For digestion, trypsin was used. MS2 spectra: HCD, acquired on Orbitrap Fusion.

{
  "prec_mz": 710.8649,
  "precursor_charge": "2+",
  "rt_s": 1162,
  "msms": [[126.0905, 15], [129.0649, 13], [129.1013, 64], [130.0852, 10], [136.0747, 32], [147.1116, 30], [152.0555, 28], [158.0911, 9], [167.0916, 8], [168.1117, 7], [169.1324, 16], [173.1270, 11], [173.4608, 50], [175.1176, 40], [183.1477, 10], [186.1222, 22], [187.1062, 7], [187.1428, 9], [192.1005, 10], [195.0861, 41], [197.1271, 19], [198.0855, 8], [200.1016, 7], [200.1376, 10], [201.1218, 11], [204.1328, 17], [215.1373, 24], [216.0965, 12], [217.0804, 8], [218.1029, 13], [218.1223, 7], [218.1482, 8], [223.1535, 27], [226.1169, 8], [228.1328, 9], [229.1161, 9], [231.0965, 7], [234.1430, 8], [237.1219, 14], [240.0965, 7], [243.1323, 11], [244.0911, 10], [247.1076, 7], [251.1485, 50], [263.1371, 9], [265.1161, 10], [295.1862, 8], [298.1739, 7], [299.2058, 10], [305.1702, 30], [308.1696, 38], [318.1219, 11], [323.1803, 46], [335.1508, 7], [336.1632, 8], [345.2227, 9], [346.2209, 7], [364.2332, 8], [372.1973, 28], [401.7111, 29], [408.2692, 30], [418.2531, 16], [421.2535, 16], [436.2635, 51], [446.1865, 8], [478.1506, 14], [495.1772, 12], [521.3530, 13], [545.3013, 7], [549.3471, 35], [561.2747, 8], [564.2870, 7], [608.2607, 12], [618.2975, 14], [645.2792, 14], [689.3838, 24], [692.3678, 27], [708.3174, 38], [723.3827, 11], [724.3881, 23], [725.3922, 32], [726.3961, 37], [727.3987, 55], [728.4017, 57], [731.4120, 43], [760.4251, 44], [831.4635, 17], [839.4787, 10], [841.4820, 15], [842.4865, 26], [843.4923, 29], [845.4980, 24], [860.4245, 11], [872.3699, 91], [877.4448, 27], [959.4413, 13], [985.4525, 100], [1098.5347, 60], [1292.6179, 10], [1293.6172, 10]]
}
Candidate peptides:
- KGHLLYTLC(cam)C(cam)R (prob. 50%)
- KGHLIYTLC(cam)C(cam)R (prob. 50%)
These differ only by I and L, which have the same mass.
Neutral mass: 1419.715 Da
Fragment assignments (best match): 136.07 -> Imm-Y | 158.09 -> y1-NH3 | 168.11 -> b2-H2O | 175.12 -> y1 | 186.12 -> b2 | 295.19 -> a3 | 305.17 -> b3-H2O | 308.17 -> int GHL | 318.12 -> y2-NH3 | 323.18 -> b3 | 335.15 -> y2 | 364.23 -> int HLL | 408.27 -> a4 | 418.25 -> b4-H2O | 421.25 -> int GHLL | 436.26 -> b4 | 478.15 -> y3-NH3 | 495.18 -> y3 | 521.35 -> a5 | 549.35 -> b5 | 608.26 -> y4 | 618.30 -> y9++ | 872.37 -> y6 | 985.45 -> y7 | 1098.53 -> y8 | 1292.62 -> y10 | 1293.62 -> y10 isotope